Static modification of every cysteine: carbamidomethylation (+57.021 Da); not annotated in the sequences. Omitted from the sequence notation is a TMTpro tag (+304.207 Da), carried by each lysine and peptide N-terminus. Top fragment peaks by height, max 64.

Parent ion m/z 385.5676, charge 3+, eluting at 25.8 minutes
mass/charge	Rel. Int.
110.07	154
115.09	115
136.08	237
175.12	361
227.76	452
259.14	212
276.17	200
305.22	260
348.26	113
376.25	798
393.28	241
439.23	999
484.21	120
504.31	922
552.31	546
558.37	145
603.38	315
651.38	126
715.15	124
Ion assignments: {"y1": 175.12, "y2": 276.17, "y3": 439.23, "y4": 552.31, "y5": 651.38, "b1": 376.25, "b2": 504.31, "b3": 603.38, "y2-NH3": 259.14, "a1": 348.26, "immonium Y": 136.08, "whole tag": 305.22}
Proposed sequence: AQVIYTR
Reliability: 99%
Mods: only the fixed ones | Elemental formula: C46[13C]7H88N12[15N]2O14 | Calculated mass: 1153.6780 Da | Share of listed intensity explained: 79% | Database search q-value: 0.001 | Protein: Small ribosomal subunit protein eS25 (RPS25, P62851) | Organism: Homo sapiens | Measured neutral mass: 1153.681 Da | Order taken from the database: none

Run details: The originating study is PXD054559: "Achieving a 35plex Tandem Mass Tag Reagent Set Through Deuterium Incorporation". The sample analysed here came from Homo sapiens. The sample: material: cells. Peptides were generated by digestion with trypsin. Precursors were fragmented using HCD.